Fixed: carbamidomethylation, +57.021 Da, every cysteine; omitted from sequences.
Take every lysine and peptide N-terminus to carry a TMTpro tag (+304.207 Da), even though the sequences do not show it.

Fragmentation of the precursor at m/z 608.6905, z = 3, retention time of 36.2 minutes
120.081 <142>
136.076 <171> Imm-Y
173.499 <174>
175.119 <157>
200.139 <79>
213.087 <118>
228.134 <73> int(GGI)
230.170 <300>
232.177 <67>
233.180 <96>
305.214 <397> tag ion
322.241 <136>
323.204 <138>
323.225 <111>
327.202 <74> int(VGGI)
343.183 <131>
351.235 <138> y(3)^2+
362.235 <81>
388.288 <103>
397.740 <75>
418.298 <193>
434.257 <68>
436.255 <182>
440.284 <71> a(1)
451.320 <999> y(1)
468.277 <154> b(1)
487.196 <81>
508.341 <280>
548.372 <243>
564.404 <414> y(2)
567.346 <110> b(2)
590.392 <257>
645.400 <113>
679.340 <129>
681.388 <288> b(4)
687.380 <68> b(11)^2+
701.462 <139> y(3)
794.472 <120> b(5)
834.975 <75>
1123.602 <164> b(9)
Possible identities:
  YVGGIGSGQHLK - very strong
Modifications: only the fixed ones; Chemical formula: C70[13C]14H136N18[15N]4O22; Theoretical neutral mass: 1823.0551 Da; Intensity explained: 49%; Bond coverage: 7 of 11; Neutral mass: 1823.050 Da; Stretches of unproven order: G6-Q9

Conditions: The material is from Rattus norvegicus. Sample details: material: whole brain. Digestion enzyme: trypsin. Measured on Orbitrap Fusion (HCD).